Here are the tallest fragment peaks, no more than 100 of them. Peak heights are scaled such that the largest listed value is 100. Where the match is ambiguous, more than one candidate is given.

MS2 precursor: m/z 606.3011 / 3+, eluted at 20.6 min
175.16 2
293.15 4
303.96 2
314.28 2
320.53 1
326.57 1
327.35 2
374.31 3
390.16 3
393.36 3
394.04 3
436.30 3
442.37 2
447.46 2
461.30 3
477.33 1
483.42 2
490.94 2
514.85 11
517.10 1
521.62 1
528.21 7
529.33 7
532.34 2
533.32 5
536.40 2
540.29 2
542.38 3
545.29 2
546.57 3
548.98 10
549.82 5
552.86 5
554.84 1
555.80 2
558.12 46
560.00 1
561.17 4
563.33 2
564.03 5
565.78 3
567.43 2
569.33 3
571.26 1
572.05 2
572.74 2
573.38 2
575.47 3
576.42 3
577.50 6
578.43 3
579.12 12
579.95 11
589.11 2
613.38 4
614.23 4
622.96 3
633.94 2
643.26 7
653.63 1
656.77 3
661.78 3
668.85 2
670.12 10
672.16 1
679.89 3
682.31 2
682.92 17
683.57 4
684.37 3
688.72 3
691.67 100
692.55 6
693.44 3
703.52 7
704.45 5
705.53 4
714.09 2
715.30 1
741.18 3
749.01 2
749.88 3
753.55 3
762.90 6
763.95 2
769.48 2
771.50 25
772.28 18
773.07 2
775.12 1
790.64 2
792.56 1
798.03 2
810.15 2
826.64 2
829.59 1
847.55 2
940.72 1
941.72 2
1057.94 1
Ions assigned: y1 at 175.16, b4 at 436.30, y14³⁺ at 514.85, b5 at 533.32, y10-H2O²⁺ at 548.98, y10²⁺ at 558.12, y13²⁺ at 691.67, b7 at 703.52, y14²⁺ at 771.50, b9 at 847.55
Possible peptides:
#1 AGM[+15.9949]C[+57.0215]PAVGSSPTRPTRR | 99%
Modifications: oxidation on M3 and carbamidomethylation on C4
Elemental formula: C72H125N27O24S2
Error: -1.0 ppm
Matched intensity: 42%
Bonds covered: 6 of 16
Observed mass: 1815.881 Da
Order taken from the database: A1-M3, A6-V7, G8-S9, S10-R16

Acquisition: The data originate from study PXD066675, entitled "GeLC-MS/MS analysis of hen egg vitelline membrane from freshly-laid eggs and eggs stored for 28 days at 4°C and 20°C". organism=Gallus gallus. Freeze-dried vitelline membranes solubilised in SDS/β-mercaptoethanol, pooled, short SDS-PAGE concentration, in-gel trypsin digestion, C18 desalting; nanoLC (50 cm C18, 120 min gradient) on LTQ Orbitrap Velos Pro; XIC label-free quantification. Experimental condition: strain: Lohmann Tradition laying hens; material: egg vitelline membrane; time: 0 days (freshly laid); treatment: none (freshly laid). The proteins had been digested by trypsin. Instrument used: LTQ Orbitrap Velos. Fragment masses are of low resolution, good to about 0.5 m/z.